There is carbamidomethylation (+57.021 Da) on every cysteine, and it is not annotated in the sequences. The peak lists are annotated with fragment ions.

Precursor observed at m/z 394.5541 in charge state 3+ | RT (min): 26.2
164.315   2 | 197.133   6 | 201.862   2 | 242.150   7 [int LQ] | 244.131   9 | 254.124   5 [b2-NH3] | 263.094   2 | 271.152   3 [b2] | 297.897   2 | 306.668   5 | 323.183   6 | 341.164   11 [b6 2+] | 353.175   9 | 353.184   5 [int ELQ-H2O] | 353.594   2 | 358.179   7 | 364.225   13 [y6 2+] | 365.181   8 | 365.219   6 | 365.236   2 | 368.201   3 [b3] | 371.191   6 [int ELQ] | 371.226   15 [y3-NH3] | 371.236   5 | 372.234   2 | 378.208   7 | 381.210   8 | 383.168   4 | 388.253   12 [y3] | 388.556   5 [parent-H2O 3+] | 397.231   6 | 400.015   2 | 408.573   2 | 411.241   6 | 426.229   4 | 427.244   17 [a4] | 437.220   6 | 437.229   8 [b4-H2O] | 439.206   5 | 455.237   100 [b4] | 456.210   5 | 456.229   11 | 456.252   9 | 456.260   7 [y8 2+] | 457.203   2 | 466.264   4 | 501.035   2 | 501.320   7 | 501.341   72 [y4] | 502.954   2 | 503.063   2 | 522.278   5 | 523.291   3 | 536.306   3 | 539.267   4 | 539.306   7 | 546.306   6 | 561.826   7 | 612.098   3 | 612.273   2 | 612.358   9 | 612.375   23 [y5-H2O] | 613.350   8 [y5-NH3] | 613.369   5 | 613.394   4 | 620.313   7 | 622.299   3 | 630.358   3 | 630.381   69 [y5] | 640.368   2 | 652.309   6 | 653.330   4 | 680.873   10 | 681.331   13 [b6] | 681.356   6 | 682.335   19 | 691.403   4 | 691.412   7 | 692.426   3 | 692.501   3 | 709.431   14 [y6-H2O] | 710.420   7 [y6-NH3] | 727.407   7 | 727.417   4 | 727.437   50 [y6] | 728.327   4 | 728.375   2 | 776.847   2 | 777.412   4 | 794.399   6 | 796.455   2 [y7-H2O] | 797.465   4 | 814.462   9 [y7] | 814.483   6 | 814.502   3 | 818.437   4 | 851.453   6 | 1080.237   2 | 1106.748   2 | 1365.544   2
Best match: NRPSPELQLK
P(correct): 90%
Mods: none | Formula: C51H88N16O16 | Calculated mass: 1180.6564 Da | Error: -13.5 ppm | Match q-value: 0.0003 | Organism: Candidatus Lokiarchaeum

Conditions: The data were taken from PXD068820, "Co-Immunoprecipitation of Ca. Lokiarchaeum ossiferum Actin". The origin of the sample is Candidatus Lokiarchaeum ossiferum. The sample: material: formaldehyde-crosslinked cell lysate; treatment: anti-Lokiactin antibody pull-down; extract: immunoprecipitation, on-bead digest. The enzyme used for digestion was trypsin. Mass spectrometer: timsTOF HT.